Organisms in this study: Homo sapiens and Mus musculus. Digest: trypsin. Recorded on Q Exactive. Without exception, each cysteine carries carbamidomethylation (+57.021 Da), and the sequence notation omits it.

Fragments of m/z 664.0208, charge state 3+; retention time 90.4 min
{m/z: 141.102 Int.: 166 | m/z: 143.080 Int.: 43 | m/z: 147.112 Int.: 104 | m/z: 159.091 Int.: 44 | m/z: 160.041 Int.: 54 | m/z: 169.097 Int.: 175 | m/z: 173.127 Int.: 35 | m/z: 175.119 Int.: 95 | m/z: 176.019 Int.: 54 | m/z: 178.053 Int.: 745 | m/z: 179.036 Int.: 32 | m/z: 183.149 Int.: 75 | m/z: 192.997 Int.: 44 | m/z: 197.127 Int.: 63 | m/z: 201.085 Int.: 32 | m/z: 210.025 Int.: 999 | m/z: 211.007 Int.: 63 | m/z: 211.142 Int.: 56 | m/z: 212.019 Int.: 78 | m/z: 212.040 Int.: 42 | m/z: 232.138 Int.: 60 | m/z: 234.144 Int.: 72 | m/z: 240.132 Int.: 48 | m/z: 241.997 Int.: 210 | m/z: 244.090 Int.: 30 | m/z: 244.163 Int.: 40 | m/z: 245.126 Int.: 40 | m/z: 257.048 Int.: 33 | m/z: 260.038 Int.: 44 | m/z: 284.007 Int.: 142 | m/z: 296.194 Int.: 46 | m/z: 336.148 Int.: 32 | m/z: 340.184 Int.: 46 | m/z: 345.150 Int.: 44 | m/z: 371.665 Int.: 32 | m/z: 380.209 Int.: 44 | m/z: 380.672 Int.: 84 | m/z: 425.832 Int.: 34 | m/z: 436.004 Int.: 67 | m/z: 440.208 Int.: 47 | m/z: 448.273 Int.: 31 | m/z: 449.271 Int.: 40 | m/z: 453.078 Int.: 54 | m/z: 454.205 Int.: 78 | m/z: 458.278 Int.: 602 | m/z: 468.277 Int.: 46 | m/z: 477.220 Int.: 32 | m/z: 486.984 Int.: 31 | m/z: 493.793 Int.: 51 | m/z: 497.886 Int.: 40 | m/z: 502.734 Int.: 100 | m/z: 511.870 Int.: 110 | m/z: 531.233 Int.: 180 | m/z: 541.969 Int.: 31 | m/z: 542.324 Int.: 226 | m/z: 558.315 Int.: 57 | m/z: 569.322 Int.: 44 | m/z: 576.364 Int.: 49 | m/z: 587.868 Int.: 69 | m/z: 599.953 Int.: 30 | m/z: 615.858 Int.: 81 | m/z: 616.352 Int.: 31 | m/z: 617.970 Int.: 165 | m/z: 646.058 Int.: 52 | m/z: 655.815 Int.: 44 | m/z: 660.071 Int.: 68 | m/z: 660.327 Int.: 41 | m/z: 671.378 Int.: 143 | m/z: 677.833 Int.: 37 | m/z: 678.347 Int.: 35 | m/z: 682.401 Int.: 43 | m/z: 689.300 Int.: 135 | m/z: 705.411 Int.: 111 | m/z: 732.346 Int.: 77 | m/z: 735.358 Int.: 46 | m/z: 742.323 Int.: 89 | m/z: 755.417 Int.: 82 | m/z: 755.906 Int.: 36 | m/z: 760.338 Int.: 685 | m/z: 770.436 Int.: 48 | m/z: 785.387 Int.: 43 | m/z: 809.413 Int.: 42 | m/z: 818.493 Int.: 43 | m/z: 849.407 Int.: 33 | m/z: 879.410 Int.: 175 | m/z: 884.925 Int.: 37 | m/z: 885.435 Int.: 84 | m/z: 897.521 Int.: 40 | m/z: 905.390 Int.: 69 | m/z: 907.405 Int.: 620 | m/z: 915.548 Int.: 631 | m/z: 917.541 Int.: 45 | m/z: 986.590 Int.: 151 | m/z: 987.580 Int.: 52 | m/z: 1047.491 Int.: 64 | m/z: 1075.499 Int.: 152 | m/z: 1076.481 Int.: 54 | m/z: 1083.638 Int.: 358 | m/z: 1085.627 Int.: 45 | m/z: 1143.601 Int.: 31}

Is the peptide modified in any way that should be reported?
Yes. Modification entry: deamidation on N4.

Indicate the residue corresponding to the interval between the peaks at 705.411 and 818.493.
Taking the difference yields 113.082, in agreement with leucine or isoleucine (L/I), residue mass 113.084.

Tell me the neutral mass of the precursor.
In daltons, 1989.041, from (m/z − 1.00728) × 3.

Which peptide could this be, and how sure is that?
CRVN[+0.9840]SAAFPAPIEKTISK, secure

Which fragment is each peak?
141.102 = int. PA-CO, 143.080 = int. AA, 147.112 = y1, 169.097 = int. PA, 183.149 = int. PI-CO, 211.142 = int. PI, 234.144 = y2, 245.126 = int. FP, 336.148 = b6-H2O(2+), 340.184 = int. PIE, 345.150 = b6(2+), 371.665 = b7-H2O(2+), 380.672 = b7(2+), 448.273 = y4, 449.271 = y8-H2O(2+), 454.205 = b8(2+), 458.278 = y8(2+), 468.277 = int. PIEK, 493.793 = y9(2+), 502.734 = b9(2+), 531.233 = b4, 542.324 = y10(2+), 576.364 = y5, 615.858 = y11(2+), 689.300 = b6, 705.411 = y6, 732.346 = a7, 742.323 = b7-H2O, 760.338 = b7, 818.493 = y7, 879.410 = a8, 907.405 = b8, 915.548 = y8, 986.590 = y9, 1075.499 = b10, 1083.638 = y10

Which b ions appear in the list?
b4, b6, b7, b8, b9 and b10.

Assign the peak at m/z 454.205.
m/z 454.205 is b8(2+): the first 8 residues (CRVNSAAF), charge 2+.